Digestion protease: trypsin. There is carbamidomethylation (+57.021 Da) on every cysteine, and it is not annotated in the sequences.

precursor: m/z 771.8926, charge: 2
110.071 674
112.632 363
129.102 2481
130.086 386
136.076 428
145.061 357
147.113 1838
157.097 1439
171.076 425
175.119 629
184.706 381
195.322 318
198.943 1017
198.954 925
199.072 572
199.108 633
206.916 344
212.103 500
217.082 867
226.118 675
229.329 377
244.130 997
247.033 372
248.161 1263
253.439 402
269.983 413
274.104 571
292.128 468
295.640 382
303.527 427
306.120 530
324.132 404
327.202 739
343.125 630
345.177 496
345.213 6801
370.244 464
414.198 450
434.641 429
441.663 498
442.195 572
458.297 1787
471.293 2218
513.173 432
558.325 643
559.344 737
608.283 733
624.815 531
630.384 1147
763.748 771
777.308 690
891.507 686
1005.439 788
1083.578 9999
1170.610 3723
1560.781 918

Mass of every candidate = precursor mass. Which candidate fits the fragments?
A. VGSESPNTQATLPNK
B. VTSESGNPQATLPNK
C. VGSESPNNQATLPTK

C.

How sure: 0.99
Identified fragments: a2 = 129.102 | y1-NH3 = 130.086 | GS internal = 145.061 | y1 = 147.113 | b2 = 157.097 | SE-H2O internal = 199.072 | PT internal = 199.108 | PN internal = 212.103 | SE internal = 217.082 | b3-H2O = 226.118 | b3 = 244.130 | y2 = 248.161 | GSE internal = 274.104 | y3-H2O = 327.202 | y3 = 345.213 | b5-H2O = 442.195 | y4 = 458.297 | y5 = 559.344 | y6 = 630.384 | y10 = 1083.578 | y11 = 1170.610